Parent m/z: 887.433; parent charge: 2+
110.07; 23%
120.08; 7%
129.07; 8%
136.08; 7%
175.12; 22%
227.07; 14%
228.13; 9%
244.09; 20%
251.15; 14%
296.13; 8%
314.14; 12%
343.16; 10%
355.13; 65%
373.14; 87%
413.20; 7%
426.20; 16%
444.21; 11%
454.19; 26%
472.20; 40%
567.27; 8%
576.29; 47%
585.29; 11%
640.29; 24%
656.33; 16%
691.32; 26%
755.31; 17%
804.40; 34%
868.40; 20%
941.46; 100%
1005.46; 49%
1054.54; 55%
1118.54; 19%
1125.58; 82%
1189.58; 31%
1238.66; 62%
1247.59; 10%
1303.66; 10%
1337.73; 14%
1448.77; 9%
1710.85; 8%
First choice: EDQVIALHIDNGFM(ox)R (very strong)
Molecular formula: C76H120N22O25S; Theoretical neutral mass: 1772.8516 Da; Share of listed intensity explained: 91%; Bonds covered: 9 of 14; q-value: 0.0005; Order taken from the database: E1-Q3, N11-M14
Fragment matches: y(1) +R 175.12 | y(5) 640.29 | y(6) +D 755.31 | y(7) +I 868.40 | y(8) +H 1005.46 | y(9) +L 1118.54 | y(10) +A 1189.58 | b(3) +EDQ 373.14 | b(4) +V 472.20 | b(5) +I 585.29 | b(6) +A 656.33 | y(5)-CH4SO 576.29 | y(6)-CH4SO 691.32 | y(7)-CH4SO 804.40 | y(8)-CH4SO 941.46 | y(9)-CH4SO 1054.54 | y(10)-CH4SO 1125.58 | y(11)-CH4SO 1238.66 | y(12)-CH4SO 1337.73 | b(2)-H2O 227.07 | b(3)-H2O 355.13 | b(4)-H2O 454.19 | b(5)-H2O 567.27 | a(4) 444.21 | internal QV 228.13 | internal DQ 244.09 | internal LH 251.15 | internal DQV 343.16 | imm. H 110.07 | imm. F 120.08

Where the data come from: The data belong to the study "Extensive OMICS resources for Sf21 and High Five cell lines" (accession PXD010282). The study's record names Spodoptera frugiperda and Trichoplusia ni. Conditions of this sample: strain: Sf21; material: cells; extract: tryptic peptides, high pH reversed-phase prefractionated; method: MaxQuant Andromeda peak list, HCD FTMS. The digestion used trypsin. The software merged each recognised isotope cluster into one peak at charge 1.